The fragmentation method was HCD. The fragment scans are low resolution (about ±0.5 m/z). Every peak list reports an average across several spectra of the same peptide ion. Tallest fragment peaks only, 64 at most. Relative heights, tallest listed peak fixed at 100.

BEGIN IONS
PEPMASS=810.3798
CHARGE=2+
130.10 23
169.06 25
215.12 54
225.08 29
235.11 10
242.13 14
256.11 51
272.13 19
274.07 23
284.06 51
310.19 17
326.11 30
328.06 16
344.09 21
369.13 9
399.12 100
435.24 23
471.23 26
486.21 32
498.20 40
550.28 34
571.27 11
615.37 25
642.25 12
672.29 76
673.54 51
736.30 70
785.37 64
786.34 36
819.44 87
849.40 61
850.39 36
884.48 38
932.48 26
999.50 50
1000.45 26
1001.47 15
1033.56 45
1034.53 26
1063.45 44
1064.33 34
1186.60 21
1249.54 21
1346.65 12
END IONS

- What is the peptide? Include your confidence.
  SDAPWDVIWDIM[+15.9949]R
Conf.: 99%

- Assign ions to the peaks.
  256.11 = b3-H2O, 274.07 = b3, 435.24 = y3, 550.28 = y4, 672.29 = b6, 736.30 = y5, 849.40 = y6, 850.39 = y6 M+1, 884.48 = b8, 1063.45 = y8, 1064.33 = y8 M+1, 1249.54 = y9, 1346.65 = y10

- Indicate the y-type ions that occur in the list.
  y3, y4, y5, y6, y8, y9 and y10.

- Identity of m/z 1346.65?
  The peak at m/z 1346.65 belongs to y10, i.e. the last 10 residues (PWDVIWDIMR), charge 1+.

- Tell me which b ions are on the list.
  b3, b6 and b8.